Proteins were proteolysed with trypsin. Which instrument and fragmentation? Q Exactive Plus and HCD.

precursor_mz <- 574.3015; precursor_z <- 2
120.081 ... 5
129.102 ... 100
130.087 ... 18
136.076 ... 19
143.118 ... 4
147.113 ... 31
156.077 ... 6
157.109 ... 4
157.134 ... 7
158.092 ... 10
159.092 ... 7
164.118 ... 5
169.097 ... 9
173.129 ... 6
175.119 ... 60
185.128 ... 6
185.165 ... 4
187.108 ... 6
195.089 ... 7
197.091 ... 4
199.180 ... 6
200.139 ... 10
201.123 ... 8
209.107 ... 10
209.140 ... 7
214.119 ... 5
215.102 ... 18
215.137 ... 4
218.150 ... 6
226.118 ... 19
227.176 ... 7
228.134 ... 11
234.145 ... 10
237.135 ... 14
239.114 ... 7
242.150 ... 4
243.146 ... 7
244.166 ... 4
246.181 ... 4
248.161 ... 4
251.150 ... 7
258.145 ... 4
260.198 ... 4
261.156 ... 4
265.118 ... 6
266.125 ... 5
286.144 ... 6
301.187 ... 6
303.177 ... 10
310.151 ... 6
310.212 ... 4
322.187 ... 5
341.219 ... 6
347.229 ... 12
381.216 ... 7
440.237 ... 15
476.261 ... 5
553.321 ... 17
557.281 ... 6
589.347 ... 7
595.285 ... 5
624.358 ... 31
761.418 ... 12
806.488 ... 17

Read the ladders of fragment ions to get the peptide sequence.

The 2+ precursor at m/z 574.3015 corresponds to a neutral mass of 1146.588 Da.

y series, reading in from the C-terminus, initial value water plus a proton (19.018):
y1 175.119: +156.101 = R
y2 303.177: +128.058 = Q
y3 440.237: +137.060 = H
y4 553.321: +113.084 = L/I
y5 624.358: +71.037 = A
y6 761.418: +137.060 = H
Difference between MH+ and the last y ion: 386.18 = an unassigned stretch

The b ladder begins at 1.007 (a proton) and is read from the N-terminus:
b2 215.102: +214.095 = a gap that may be D + V (this step gives no order)
b(n) 595.285: +380.183 = an unassigned stretch

Between the cleavages of b 215.102 and y 761.418, by the precursor mass: 172.08 = a gap that may be A + T (this step gives no order)

What the steps support is [214.095 Da][172.08 Da]HALHQR; they leave the rest open. I and L are not distinguished.

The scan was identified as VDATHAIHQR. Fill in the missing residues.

214.095: VD, 214.095 by calculation
172.08: AT, 172.085 by calculation
The peptide's calculated mass is 1146.589 Da.

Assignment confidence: firm
Peaks accounted for: 175.119 y1, 624.358 y5, 215.102 b2, 553.321 y4, 440.237 y3, 761.418 y6, 303.177 y2, 158.092 y1-NH3, 381.216 y6^2, 187.108 a2, 310.151 int. ATH, 595.285 b6, 322.187 int. HAI, 157.109 y1-H2O, 197.091 b2-H2O, 258.145 a3